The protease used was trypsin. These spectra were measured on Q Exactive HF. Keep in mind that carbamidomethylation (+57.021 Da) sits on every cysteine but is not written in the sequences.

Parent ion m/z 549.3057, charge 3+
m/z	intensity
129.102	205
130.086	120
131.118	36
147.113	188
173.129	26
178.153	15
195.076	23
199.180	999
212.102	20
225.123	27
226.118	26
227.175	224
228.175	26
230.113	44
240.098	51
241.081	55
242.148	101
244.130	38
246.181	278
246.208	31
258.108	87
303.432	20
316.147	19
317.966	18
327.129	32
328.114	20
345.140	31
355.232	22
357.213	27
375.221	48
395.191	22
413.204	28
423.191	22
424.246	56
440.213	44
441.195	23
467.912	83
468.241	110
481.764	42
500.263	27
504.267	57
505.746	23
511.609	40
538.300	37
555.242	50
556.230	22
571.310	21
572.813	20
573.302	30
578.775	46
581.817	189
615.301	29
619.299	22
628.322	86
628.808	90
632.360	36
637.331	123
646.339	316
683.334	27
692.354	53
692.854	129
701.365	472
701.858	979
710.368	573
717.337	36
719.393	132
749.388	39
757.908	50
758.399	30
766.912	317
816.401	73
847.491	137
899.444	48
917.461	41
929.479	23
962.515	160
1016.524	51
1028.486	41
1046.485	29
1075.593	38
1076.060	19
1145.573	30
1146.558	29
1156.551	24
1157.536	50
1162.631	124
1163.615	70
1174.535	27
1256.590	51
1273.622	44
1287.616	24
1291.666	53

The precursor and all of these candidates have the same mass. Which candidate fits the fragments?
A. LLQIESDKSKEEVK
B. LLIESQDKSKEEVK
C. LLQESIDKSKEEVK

C = LLQESIDKSKEEVK.

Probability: 99%
Peaks accounted for: 147.11 -> y1 | 246.18 -> y2 | 375.22 -> y3 | 504.27 -> y4 | 632.36 -> y5 | 719.39 -> y6 | 847.49 -> y7 | 424.25 -> y7++ | 962.52 -> y8 | 481.76 -> y8++ | 1075.59 -> y9 | 538.30 -> y9++ | 1162.63 -> y10 | 581.82 -> y10++ | 1291.67 -> y11 | 646.34 -> y11++ | 710.37 -> y12++ | 766.91 -> y13++ | 511.61 -> y13+++ | 227.18 -> b2 | 355.23 -> b3 | 571.31 -> b5 | 129.10 -> y1-H2O | 130.09 -> y1-NH3 | 357.21 -> y3-H2O | 572.81 -> y10-H2O++ | 573.30 -> y10-NH3++ | 637.33 -> y11-H2O++ | 701.37 -> y12-H2O++ | 701.86 -> y12-NH3++ | 757.91 -> y13-H2O++ | 758.40 -> y13-NH3++ | 692.35 -> b12-NH3++ | 199.18 -> a2 | 230.11 -> internal QE-CO | 240.10 -> internal QE-H2O | 242.15 -> internal LQ | 244.13 -> internal DK | 258.11 -> internal QE | 316.15 -> internal SID | 327.13 -> internal QES-H2O | 345.14 -> internal QES